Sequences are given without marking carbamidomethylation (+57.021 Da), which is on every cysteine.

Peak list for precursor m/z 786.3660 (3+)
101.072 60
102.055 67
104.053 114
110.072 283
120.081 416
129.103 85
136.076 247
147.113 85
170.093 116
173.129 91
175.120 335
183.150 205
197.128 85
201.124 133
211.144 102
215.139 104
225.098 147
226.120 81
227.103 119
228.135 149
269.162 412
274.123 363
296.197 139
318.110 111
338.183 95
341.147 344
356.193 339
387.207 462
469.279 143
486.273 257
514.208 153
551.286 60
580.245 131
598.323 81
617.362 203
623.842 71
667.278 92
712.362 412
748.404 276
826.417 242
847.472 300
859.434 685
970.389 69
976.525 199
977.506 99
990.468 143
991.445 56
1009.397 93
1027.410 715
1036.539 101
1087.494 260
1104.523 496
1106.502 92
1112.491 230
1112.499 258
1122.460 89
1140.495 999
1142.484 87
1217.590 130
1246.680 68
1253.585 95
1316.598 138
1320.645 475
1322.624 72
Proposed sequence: VNNHDSSTN[Deamidated]GLINMFNELSHL
Chance of being right: 95%
Not ruled out: -
PTMs: deamidation on N9; Formula: C99H153N29O36S; Mass error: +0.3 ppm; Cleavages seen: 13 of 20; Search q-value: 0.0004; Protein: Glucose-6-phosphate isomerase, glycosomal (PGI, P13377); Location: 587-607
Labelled peaks:
imm E 102.055
imm M 104.053
imm H 110.072
imm F 120.081
LS-CO internal 173.129
LS internal 201.124
SH internal 225.098
IN internal 228.135
y2 269.162
y3-H2O 338.183
y3 356.193
y4 469.279
b10++ 514.208
b5 580.245
y5 598.323
b6 667.278
y6 712.362
y7 859.434
b9 970.389
y8 990.468
b10-H2O 1009.397
b10 1027.410
y9-NH3 1087.494
y9 1104.523
a11 1112.499
b11 1140.495
y10 1217.590
b12 1253.585

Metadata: Sample species: Trypanosoma brucei. Recorded for this sample: material: cells; time: bloodstream form. Proteins were subjected to digestion with trypsin. Instrument used: Q Exactive. Where isotope peaks gave a fragment's charge, it was converted to its singly charged m/z.